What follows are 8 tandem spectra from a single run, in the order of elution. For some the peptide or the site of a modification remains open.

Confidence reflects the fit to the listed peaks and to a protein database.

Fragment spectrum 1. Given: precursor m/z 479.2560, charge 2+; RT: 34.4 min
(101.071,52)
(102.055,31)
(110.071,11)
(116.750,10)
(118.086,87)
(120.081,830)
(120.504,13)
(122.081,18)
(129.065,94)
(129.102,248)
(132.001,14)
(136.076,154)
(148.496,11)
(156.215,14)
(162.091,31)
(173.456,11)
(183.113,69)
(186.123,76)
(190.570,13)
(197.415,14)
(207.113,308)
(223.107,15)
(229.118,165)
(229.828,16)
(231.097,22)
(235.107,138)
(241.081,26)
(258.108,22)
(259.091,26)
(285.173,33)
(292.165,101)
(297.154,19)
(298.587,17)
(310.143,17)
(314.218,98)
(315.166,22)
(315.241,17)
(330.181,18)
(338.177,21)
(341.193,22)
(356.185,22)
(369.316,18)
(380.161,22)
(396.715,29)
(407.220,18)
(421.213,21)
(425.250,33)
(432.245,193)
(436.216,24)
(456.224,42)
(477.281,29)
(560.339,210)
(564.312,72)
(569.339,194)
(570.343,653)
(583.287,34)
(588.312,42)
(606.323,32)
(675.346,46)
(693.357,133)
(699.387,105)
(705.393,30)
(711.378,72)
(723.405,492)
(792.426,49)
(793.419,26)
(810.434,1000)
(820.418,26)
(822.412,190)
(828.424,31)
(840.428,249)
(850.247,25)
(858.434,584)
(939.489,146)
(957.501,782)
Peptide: FSYKGKEV
Certainty: 99%
Theoretical neutral mass: 956.4967 Da
Intensity explained: 63%
Peak assignments:
- y1, 118.086
- y4, 432.245
- y5, 560.339
- y6, 723.405
- y7, 810.434
- b2, 235.107
- b5, 583.287
- b6, 711.378
- b7, 840.428
- y2-18, 229.118
- y6-18, 705.393
- y7-18, 792.426
- y7-18^2, 396.715
- b3-18, 380.161
- b7-18, 822.412
- a2, 207.113
- prec, 957.501
- int KG, 186.123
- int YK, 292.165
- int GKE-18, 297.154
- int KGK, 314.218
- int GKE, 315.166
- int SYKG, 436.216
- int YKGK, 477.281
- imm. E, 102.055
- imm. F, 120.081
- imm. Y, 136.076

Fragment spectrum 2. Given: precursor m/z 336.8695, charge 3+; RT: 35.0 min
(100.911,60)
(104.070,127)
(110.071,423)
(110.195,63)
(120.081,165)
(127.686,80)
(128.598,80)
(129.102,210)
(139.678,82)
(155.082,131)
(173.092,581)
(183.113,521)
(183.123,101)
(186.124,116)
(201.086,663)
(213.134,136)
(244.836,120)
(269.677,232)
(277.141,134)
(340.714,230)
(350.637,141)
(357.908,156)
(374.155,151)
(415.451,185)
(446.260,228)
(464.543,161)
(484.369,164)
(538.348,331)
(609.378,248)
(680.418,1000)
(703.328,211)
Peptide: KAEAAHRIL
Certainty: 85%
Theoretical neutral mass: 1007.5876 Da
Intensity explained: 58%
Peak assignments:
- y4, 538.348
- y4^2, 269.677
- y5, 609.378
- y6, 680.418
- y6^2, 340.714
- b2-17, 183.113
- int AE-28, 173.092
- int AE, 201.086
- imm. H, 110.071

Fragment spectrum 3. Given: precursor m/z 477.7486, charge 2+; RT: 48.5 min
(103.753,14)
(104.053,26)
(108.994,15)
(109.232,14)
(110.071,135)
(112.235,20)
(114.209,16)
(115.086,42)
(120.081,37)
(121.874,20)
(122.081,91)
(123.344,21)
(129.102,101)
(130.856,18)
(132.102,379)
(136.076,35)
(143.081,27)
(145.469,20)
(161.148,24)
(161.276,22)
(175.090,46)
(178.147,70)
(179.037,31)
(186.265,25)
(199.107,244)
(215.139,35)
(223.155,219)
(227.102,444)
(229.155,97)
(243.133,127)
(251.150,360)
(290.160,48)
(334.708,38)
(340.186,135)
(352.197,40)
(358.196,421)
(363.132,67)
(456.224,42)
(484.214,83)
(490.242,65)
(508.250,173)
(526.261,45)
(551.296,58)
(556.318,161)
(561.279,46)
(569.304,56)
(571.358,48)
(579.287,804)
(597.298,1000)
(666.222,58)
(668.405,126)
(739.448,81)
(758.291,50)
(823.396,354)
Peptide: HITSSAPEL
Certainty: 85%
Theoretical neutral mass: 953.4818 Da
Intensity explained: 73%
Peak assignments:
- y1, 132.102
- y3, 358.196
- b2, 251.150
- b3, 352.197
- b5, 526.261
- b6, 597.298
- b8, 823.396
- y2-18, 243.133
- y3-18, 340.186
- b5-18, 508.250
- b6-18, 579.287
- a2, 223.155
- a6, 569.304
- int PE-28, 199.107
- int IT, 215.139
- int PE, 227.102
- imm. H, 110.071

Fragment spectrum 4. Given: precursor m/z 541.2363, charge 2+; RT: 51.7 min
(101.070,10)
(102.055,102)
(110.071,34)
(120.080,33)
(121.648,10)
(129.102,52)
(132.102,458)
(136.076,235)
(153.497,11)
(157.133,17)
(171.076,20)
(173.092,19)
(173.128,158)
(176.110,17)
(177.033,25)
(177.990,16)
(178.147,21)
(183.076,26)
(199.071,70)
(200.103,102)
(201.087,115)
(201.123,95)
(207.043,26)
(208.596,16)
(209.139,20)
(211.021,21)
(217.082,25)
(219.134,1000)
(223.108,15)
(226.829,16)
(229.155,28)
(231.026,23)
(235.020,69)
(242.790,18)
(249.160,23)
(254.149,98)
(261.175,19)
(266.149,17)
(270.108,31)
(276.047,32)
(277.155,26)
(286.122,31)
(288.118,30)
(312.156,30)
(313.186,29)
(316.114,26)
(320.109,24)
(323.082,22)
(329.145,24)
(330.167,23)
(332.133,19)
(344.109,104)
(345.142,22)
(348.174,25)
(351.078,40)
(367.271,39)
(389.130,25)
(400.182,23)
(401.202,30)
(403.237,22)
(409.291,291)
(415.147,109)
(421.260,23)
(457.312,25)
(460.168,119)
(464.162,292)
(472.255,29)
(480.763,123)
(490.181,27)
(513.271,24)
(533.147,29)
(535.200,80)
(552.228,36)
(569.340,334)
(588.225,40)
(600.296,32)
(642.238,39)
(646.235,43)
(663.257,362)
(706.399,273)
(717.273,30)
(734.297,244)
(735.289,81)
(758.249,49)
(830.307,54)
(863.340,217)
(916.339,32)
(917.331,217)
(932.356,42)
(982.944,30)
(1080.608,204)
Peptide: no confident match

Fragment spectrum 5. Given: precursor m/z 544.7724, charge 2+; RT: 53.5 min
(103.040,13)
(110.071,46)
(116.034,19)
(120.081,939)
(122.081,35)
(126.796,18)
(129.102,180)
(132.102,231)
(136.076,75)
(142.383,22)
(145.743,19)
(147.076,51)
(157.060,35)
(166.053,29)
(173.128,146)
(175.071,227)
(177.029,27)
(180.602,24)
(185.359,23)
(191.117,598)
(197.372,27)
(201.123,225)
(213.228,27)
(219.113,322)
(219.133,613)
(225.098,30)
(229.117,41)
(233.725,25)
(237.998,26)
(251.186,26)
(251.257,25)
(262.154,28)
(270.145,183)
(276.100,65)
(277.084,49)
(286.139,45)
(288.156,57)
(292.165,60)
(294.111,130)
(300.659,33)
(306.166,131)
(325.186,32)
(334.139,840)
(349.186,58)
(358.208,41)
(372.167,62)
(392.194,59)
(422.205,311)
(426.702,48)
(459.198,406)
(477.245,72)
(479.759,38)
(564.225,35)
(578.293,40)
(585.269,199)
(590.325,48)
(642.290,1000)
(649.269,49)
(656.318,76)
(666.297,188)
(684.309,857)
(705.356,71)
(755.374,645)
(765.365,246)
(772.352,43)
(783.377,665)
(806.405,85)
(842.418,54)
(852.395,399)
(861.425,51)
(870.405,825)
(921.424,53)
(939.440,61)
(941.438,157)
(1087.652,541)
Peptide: FSHSPGAVSSL
Certainty: 95%
Theoretical neutral mass: 1087.5298 Da
Intensity explained: 49%
Peak assignments:
- y1, 132.102
- y2, 219.133
- y3, 306.166
- b3, 372.167
- b4, 459.198
- b7, 684.309
- b8, 783.377
- b8^2, 392.194
- b9, 870.405
- y2-18, 201.123
- y3-18, 288.156
- b7-18, 666.297
- b8-18, 765.365
- b9-18, 852.395
- b9-18^2, 426.702
- a7, 656.318
- a9, 842.418
- int SS-28, 147.076
- int SS-18, 157.060
- int SS, 175.071
- int SH, 225.098
- int PGAV, 325.186
- imm. H, 110.071
- imm. F, 120.081
Probably co-isolated: FADLGYKQM(+15.99)/2 at m/z 544.76, with y1 166.053, b2 219.113, y2 294.111, b3 334.139, y3 422.205, y4 585.269, y5 642.290, y6 755.374, y8 941.438

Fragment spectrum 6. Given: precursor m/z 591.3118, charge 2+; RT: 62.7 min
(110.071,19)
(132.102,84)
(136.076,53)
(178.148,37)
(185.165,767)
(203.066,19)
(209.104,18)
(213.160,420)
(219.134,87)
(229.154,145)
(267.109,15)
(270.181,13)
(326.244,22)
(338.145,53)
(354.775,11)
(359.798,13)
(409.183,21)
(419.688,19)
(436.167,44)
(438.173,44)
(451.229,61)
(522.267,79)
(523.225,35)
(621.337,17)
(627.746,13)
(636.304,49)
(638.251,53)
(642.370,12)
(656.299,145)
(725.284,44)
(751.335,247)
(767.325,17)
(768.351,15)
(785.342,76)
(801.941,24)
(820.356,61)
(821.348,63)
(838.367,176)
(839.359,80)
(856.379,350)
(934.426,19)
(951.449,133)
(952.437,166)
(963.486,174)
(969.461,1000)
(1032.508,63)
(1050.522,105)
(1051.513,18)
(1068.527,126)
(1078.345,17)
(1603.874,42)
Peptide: LVIAEHANDSL
Certainty: 99%
Theoretical neutral mass: 1180.6088 Da
Intensity explained: 79%
Peak assignments:
- y1, 132.102
- y2, 219.134
- y6, 656.299
- y7, 785.342
- y8, 856.379
- y9, 969.461
- y10, 1068.527
- b2, 213.160
- b3, 326.244
- b9, 963.486
- b10, 1050.522
- y7-18, 767.325
- y8-18, 838.367
- y8-17, 839.359
- y8-18^2, 419.688
- y9-18, 951.449
- y9-17, 952.437
- y10-17, 1051.513
- b10-18, 1032.508
- a2, 185.165
- int DS, 203.066
- int HA, 209.104
- int EH, 267.109
- int AEH, 338.145
- int AEHA, 409.183
- int HAND, 438.173
- int IAEH, 451.229
- imm. H, 110.071

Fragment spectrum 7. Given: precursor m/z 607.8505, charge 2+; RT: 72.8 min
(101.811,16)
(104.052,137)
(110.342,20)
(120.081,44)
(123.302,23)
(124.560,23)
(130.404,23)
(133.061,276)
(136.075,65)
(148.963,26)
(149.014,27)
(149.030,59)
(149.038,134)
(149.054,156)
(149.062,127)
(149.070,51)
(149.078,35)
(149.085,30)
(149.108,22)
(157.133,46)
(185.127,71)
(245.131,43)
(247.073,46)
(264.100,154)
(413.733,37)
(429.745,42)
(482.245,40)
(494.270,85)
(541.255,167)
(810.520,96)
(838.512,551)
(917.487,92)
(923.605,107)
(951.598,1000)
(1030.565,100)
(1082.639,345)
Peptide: IAISRTPVLMN
Certainty: 95%
Theoretical neutral mass: 1213.6853 Da
Intensity explained: 71%
Peak assignments:
- y1, 133.061
- y2, 264.100
- y8, 917.487
- y9, 1030.565
- b2, 185.127
- b8, 838.512
- b9, 951.598
- b10, 1082.639
- y2-17, 247.073
- a2, 157.133
- a8, 810.520
- a9, 923.605
- int LM, 245.131
- imm. M, 104.052

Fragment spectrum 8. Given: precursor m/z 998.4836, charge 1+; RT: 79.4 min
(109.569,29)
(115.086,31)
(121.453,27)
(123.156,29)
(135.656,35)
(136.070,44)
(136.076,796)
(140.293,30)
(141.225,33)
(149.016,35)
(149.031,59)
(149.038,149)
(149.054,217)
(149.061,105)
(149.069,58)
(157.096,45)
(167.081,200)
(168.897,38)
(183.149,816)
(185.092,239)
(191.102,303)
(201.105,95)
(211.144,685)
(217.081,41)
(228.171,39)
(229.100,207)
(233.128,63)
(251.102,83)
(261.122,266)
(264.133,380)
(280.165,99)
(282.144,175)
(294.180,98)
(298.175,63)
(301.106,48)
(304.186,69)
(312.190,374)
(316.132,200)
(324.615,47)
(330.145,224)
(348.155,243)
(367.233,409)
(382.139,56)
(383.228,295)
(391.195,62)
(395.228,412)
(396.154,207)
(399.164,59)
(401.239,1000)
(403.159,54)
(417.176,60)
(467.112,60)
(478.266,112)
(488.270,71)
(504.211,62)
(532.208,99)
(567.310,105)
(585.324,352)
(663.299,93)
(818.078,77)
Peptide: YSYPSPITA
Certainty: 95%
Theoretical neutral mass: 997.4757 Da
Intensity explained: 49%
Peak assignments:
- y2, 191.102
- y3, 304.186
- y4, 401.239
- y5, 488.270
- y6, 585.324
- b2, 251.102
- y4-18, 383.228
- y6-18, 567.310
- int PSP-18, 264.133
- int SPI-18, 280.165
- int PSP, 282.144
- int PIT-18, 294.180
- int SPI, 298.175
- int PIT, 312.190
- int SYP-18, 330.145
- int SYP, 348.155
- int PSPI, 395.228
- imm. Y, 136.076

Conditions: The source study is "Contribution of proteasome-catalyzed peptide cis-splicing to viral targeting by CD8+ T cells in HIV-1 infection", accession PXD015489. Taxon: Homo sapiens. The sample: strain: CD4.221 HLA-C*03:03 transfectant; material: B cell line cells; treatment: HIV-1 NL4-3 infection; extract: HLA class I-bound peptides (W6/32 immunoprecipitation). No protease digestion was performed before the peptides were measured. Data were collected on Orbitrap Fusion Lumos.